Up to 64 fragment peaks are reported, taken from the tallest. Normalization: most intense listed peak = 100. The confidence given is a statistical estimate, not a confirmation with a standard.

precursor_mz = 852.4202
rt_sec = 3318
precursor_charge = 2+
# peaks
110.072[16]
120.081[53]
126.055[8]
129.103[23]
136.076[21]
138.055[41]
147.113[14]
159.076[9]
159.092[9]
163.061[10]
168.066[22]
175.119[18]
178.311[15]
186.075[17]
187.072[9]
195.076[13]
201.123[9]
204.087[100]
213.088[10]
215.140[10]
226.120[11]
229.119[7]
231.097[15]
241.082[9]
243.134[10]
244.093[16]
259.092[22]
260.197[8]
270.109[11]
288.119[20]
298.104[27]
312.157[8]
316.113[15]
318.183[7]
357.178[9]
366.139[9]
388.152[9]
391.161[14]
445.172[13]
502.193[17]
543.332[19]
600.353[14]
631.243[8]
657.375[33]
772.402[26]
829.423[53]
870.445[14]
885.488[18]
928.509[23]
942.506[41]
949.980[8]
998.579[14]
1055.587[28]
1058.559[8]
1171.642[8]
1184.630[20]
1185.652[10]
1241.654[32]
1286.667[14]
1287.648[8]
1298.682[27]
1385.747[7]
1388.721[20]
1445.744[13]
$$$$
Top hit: EEFGGELID(cam)GGPWLK (75%)
Measured neutral mass: 1702.826 Da
Fragment annotation: F immonium = 120.081; y1-H2O = 129.103; y1 = 147.113; W immonium = 159.092; a2 = 231.097; b2-H2O = 241.082; internal GGE = 244.093; b2 = 259.092; y2 = 260.197; internal GGEL = 357.178; b3-H2O = 388.152; internal EFGG = 391.161; b4-H2O = 445.172; b5-H2O = 502.193; y4 = 543.332; y5 = 600.353; b6-H2O = 631.243; y6 = 657.375; y7 = 829.423; y8 = 942.506; y9 = 1055.587; y10 = 1184.630; y11 = 1241.654; y12 = 1298.682; y13 = 1445.744

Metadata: Peptides were generated by digestion with trypsin. Mass spectrometer: Orbitrap Fusion Lumos. Fragmentation method: HCD.